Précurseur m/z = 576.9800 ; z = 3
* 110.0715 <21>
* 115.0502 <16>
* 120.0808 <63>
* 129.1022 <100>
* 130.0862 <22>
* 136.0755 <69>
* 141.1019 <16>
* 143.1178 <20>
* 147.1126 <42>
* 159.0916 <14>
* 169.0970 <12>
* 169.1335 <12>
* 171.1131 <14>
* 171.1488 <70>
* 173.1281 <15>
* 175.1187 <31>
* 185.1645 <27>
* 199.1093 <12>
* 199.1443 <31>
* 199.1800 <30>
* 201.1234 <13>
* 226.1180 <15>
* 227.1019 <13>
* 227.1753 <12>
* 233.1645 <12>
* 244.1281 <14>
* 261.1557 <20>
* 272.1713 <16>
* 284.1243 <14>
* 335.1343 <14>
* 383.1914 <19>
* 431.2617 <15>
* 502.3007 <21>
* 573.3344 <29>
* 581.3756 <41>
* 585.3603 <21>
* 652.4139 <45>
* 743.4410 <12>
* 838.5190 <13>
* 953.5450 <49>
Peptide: (carb)-AGYVKPEPTGLAAGLNK [85%]
Mods: carbamylation on the N-terminus | Chemical formula: C77H125N21O24 | Theoretical neutral mass: 1727.9206 Da | Precursor error: -1.4 ppm | Intensity explained: 36% | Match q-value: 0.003 | Neutral mass: 1727.918 Da
What each peak is:
* 110.0715 <21> (unassigned)
* 115.0502 <16> (b1)
* 120.0808 <63> (unassigned)
* 129.1022 <100> (y1-H2O)
* 130.0862 <22> (y1-NH3)
* 136.0755 <69> (imm. Y)
* 141.1019 <16> (unassigned)
* 143.1178 <20> (unassigned)
* 147.1126 <42> (y1)
* 159.0916 <14> (unassigned)
* 169.0970 <12> (unassigned)
* 169.1335 <12> (unassigned)
* 171.1131 <14> (unassigned)
* 171.1488 <70> (unassigned)
* 173.1281 <15> (unassigned)
* 175.1187 <31> (unassigned)
* 185.1645 <27> (unassigned)
* 199.1093 <12> (unassigned)
* 199.1443 <31> (unassigned)
* 199.1800 <30> (unassigned)
* 201.1234 <13> (unassigned)
* 226.1180 <15> (unassigned)
* 227.1019 <13> (unassigned)
* 227.1753 <12> (unassigned)
* 233.1645 <12> (unassigned)
* 244.1281 <14> (y2-NH3)
* 261.1557 <20> (y2)
* 272.1713 <16> (unassigned)
* 284.1243 <14> (unassigned)
* 335.1343 <14> (b3)
* 383.1914 <19> (unassigned)
* 431.2617 <15> (y4)
* 502.3007 <21> (y5)
* 573.3344 <29> (y6)
* 581.3756 <41> (unassigned)
* 585.3603 <21> (unassigned)
* 652.4139 <45> (unassigned)
* 743.4410 <12> (y8)
* 838.5190 <13> (unassigned)
* 953.5450 <49> (unassigned)

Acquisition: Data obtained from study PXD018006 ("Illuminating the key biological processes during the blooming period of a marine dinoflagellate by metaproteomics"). The origin of the sample is Prorocentrum donghaiense. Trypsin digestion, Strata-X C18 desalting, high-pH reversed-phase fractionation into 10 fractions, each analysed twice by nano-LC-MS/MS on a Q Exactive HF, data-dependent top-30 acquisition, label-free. The digestion used trypsin. Instrument: Q Exactive HF, HCD.